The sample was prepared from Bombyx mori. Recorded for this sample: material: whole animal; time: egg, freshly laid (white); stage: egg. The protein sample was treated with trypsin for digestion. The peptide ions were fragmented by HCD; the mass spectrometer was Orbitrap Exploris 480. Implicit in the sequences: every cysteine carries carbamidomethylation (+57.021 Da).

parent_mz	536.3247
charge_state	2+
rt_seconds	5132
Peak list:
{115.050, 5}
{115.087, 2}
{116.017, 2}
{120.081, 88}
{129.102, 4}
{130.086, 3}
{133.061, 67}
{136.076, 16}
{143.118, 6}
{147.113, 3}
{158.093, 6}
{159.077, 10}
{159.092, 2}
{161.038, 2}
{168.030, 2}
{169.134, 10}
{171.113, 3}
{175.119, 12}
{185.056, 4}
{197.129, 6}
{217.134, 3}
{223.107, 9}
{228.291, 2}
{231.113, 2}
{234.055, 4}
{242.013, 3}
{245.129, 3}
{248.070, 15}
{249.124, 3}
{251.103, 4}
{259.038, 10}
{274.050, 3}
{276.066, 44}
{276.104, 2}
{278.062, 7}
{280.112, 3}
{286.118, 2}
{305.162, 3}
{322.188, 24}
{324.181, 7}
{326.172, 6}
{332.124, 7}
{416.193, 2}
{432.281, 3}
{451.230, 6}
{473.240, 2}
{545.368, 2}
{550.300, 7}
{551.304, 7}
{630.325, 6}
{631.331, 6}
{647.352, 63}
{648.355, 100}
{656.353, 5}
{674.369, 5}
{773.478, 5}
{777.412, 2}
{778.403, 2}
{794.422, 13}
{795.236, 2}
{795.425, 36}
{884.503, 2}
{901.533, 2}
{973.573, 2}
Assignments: y_1 +K at 147.113, y_4 +TAL at 432.281, y_5 +L at 545.368, y_7 +DI at 773.478, y_8 +Q at 901.533, b_2 +VA at 171.113, y_1-H2O at 129.102, y_1-NH3 at 130.086, y_8-NH3 at 884.503, b_8-NH3 at 795.425, a_2 at 143.118
Rank 1: VAQDILTALK (90%)
Mods: none
Mass error: +1.2 ppm
Intensity explained: 10%
Bonds covered: 5 of 9
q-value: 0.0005
From protein: Exportin-1 (A0A8R1WJ60)
Residues: 40-49
Organism: Bombyx mori
Neutral mass: 1070.635 Da
Probable co-eluting peptide: DCFPVEFR (2+), giving y_1 at 175.119, b_2 at 276.066, y_2 at 322.188, y_3 at 451.230, y_4 at 550.300, y_5 at 647.352, y_6 at 794.422